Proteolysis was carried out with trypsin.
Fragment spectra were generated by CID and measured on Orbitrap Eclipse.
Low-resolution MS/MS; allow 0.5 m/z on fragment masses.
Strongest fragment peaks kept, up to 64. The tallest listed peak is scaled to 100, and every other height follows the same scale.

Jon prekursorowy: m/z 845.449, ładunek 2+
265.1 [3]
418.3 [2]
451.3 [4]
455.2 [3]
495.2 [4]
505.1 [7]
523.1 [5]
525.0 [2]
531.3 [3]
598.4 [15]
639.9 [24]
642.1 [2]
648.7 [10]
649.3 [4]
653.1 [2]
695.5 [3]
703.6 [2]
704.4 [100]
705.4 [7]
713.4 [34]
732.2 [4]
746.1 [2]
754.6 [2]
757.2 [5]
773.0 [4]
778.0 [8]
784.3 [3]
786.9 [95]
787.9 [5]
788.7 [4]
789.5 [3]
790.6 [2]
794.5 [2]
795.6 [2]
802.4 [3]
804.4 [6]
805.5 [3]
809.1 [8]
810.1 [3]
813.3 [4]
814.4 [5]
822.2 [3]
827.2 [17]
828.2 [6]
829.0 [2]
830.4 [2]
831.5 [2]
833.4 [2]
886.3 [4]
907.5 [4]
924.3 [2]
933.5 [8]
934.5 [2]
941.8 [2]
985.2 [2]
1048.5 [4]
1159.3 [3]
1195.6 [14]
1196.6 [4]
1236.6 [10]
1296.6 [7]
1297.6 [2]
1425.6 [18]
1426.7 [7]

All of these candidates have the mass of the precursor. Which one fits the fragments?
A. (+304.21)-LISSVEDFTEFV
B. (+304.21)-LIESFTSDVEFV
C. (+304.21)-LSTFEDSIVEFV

A
Matched b and y ion counts: 16 for A, 7 for B and 5 for C.

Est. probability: 99%
Peak annotations:
y2 265.1
y4 495.2
y5 642.1
y6 757.2
y7 886.3
b1 418.3
b2 531.3
b5 804.4
b6 933.5
b7 1048.5
b8 1195.6
b9 1296.6
b10 1425.6
b5 iso1 805.5
b6 iso1 934.5
b8 iso1 1196.6
b9 iso1 1297.6
b10 iso1 1426.7